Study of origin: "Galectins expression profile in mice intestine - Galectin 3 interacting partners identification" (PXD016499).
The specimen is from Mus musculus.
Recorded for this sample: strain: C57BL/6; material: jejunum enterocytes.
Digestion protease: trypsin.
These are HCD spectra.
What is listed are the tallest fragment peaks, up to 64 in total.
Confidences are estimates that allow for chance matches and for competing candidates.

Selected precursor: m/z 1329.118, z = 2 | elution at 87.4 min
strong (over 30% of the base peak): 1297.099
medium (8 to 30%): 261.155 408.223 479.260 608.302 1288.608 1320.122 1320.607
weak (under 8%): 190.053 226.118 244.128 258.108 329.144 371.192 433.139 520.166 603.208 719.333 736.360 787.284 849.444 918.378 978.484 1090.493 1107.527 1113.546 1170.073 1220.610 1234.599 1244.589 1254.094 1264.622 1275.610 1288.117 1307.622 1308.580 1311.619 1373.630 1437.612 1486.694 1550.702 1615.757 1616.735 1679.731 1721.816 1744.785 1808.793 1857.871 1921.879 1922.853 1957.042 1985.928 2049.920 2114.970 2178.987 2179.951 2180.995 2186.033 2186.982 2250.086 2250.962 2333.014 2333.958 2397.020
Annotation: 261.16 y2 | 408.22 y3 | 479.26 y4 | 608.30 y5 | 736.36 y6 | 849.44 y7 | 978.48 y8 | 1107.53 y9 | 1220.61 y10 | 1721.82 y14 | 1170.07 y20++ | 1234.60 y21++ | 190.05 b1 | 433.14 b3 | 520.17 b4 | 1308.58 b11 | 1437.61 b12 | 1550.70 b13 | 1679.73 b14 | 1808.79 b15 | 1921.88 b16 | 2049.92 b17 | 2178.99 b18 | 244.13 y2-NH3 | 719.33 y6-NH3 | 1090.49 y9-NH3 | 603.21 b5-H2O | 918.38 b8-H2O | 1486.69 b13-CH4SO | 1744.79 b15-CH4SO | 1857.87 b16-CH4SO | 1985.93 b17-CH4SO | 2114.97 b18-CH4SO | 1320.12 precursor-H2O++ | 1320.61 precursor-NH3++ | 258.11 int(QE) | 329.14 int(QEA) | 371.19 int(ELQ)
Best candidate: (ac)-M(ox)ENSTTTISREELEELQEAFNK
Estimated confidence: secure, 99%
Modified residues: acetylation on the N-terminus and oxidation on M1; Calculated monoisotopic mass: 2656.2174 Da; Intensity explained: 53%; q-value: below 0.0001; Species: Mus musculus; Precursor neutral mass: 2656.221 Da